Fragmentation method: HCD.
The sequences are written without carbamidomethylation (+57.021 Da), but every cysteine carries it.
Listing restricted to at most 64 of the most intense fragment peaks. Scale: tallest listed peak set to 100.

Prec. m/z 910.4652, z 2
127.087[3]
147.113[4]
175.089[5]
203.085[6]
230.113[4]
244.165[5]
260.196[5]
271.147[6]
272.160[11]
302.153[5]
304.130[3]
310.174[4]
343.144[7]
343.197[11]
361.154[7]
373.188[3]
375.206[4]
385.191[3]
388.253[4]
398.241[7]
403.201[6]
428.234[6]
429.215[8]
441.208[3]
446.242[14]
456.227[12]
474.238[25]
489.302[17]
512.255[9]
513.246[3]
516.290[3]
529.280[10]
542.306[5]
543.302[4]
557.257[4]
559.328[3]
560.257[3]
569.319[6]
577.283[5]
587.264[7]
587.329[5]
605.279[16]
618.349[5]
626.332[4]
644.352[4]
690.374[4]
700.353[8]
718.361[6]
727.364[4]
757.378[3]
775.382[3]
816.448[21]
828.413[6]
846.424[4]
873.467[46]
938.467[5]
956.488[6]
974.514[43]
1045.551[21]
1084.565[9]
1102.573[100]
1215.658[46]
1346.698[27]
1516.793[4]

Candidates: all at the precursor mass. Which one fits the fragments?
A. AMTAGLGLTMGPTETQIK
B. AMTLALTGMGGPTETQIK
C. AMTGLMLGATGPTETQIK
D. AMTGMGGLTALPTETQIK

Answer: C
Compare the matched b and y ions: 10 for A, 10 for B, 21 for C and 10 for D.

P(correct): 0.99
Explained peaks:
1102.573 → y11
873.467 → y8
1215.658 → y12
974.514 → y9
1346.698 → y13
474.238 → b5
1045.551 → y10
816.448 → y7
489.302 → y4
605.279 → b6
446.242 → a5
456.227 → b5-18
343.197 → int. TQI
272.160 → int. TGL
1084.565 → y11-18
700.353 → b7-18
361.154 → b4
343.144 → b4-18
587.264 → b6-18
203.085 → b2
403.201 → int. MTGL
718.361 → b7
828.413 → b9-18
577.283 → a6
302.153 → int. GLM
618.349 → y5
175.089 → a2
260.196 → y2
388.253 → y3
147.113 → y1
1516.793 → y15
846.424 → b9
230.113 → int. TQ
557.257 → int. PTETQ
373.188 → int. MLGA
775.382 → b8
304.130 → b3
757.378 → b8-18